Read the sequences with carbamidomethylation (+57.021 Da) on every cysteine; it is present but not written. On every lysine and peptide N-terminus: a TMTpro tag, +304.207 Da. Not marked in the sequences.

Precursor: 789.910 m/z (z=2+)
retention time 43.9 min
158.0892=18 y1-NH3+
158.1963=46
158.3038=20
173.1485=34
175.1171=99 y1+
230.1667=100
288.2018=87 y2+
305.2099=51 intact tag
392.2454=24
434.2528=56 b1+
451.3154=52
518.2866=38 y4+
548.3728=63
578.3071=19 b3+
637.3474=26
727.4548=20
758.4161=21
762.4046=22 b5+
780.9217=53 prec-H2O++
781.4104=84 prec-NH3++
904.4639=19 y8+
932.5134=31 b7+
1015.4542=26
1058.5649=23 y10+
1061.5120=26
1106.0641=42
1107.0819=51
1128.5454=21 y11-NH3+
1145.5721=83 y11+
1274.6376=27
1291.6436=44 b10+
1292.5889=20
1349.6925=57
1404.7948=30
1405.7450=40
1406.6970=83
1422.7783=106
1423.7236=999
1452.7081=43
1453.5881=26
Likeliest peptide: ESGPSGIETELR, 0.99
Mods: only the fixed ones
Theoretical neutral mass: 1577.8222 Da
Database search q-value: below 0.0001
Protein: WD repeat-containing protein 36 (WDR36, Q8NI36)
Neutral mass: 1577.805 Da

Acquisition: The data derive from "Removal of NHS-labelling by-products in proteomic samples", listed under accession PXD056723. Species in the dataset: Homo sapiens and Bos taurus. Recorded for this sample: strain: Expi293; material: cell line tryptic peptides; treatment: Tris quench. Proteins were subjected to digestion with trypsin. Mass spectrometer Orbitrap Ascend, fragmentation HCD.